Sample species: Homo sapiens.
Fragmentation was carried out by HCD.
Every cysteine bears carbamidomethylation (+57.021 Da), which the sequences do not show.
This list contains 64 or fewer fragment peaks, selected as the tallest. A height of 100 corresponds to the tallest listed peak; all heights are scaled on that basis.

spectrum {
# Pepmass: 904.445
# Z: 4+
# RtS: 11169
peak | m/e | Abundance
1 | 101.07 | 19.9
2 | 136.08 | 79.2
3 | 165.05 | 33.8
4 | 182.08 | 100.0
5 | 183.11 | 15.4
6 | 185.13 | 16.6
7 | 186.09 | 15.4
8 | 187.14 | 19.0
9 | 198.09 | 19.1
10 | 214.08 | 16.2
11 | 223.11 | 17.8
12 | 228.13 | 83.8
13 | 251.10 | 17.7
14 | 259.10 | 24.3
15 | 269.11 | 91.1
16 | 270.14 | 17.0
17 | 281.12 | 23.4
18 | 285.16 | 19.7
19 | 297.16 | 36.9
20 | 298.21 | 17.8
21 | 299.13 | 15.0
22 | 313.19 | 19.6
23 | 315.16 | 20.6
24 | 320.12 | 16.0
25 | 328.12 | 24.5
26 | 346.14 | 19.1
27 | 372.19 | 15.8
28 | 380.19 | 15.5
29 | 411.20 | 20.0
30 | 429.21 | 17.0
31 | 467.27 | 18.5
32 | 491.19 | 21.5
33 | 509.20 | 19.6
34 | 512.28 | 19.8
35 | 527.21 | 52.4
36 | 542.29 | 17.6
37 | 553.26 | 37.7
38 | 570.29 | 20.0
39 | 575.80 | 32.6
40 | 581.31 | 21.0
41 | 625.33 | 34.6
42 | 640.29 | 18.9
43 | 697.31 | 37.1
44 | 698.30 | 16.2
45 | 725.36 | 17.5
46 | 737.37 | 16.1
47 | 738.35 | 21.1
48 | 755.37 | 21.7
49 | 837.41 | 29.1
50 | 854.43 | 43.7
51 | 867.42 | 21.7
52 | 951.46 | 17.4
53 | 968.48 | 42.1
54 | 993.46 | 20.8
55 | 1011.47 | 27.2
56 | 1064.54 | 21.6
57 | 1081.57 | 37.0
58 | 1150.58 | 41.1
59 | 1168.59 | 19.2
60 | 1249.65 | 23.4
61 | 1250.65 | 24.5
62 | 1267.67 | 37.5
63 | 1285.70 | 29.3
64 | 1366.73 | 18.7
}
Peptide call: LNGEGVGQVNISVVQSTVSSGYGGASGVGSGLGLGGGSSY
Confidence in the match: 90%
Backbone bonds with an ion: 17 of 39
Neutral mass: 3613.751 Da
What each peak is:
imm. Q 101.07
imm. Y 136.08
y1+ 182.08
int(GQ) 186.09
b2+ 228.13
y2-H2O+ 251.10
int(GGGS) 259.10
y2+ 269.11
b3+ 285.16
int(NIS-H2O) 297.16
int(NIS) 315.16
y6-H2O+ 509.20
y6+ 527.21
a6+ 542.29
b6-NH3+ 553.26
b6+ 570.29
y7+ 640.29
y8+ 697.31
b8+ 755.37
b9-NH3+ 837.41
b9+ 854.43
y10+ 867.42
b10-NH3+ 951.46
b10+ 968.48
y12-H2O+ 993.46
y12+ 1011.47
b11-NH3+ 1064.54
b11+ 1081.57
b12-H2O+ 1150.58
b12+ 1168.59
b13-H2O+ 1249.65
b13-H2O+ M+1 1250.65
b13+ 1267.67
b14+ 1366.73